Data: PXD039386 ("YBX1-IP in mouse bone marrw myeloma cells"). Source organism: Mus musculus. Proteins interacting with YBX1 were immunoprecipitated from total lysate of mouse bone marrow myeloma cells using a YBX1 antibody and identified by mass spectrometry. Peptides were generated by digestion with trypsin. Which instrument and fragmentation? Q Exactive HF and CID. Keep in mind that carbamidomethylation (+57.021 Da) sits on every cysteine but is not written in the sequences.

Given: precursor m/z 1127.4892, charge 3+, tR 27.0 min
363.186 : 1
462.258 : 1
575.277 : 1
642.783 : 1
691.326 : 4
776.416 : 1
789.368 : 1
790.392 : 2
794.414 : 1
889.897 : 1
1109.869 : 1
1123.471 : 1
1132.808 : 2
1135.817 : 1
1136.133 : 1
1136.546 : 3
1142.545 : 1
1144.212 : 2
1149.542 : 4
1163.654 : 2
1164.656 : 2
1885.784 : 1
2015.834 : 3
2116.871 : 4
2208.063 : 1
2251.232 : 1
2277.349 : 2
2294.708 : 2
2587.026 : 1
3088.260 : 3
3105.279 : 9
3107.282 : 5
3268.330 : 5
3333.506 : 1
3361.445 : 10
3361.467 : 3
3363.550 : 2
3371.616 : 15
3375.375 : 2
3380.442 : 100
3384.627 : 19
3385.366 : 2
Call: ASAGHAVSITQDDGGADDW[Dioxidation]ETDPDFVNDVSEK - less likely
Explained peaks: 363.186 y3; 462.258 y4; 691.326 y6; 790.392 y7; 1149.542 y10; 575.277 y10^2; 2587.026 y23; 794.414 b9; 2015.834 b20; 2116.871 b21; 3105.279 b30; 776.416 b9-H2O; 3088.260 b30-NH3; 3380.442 p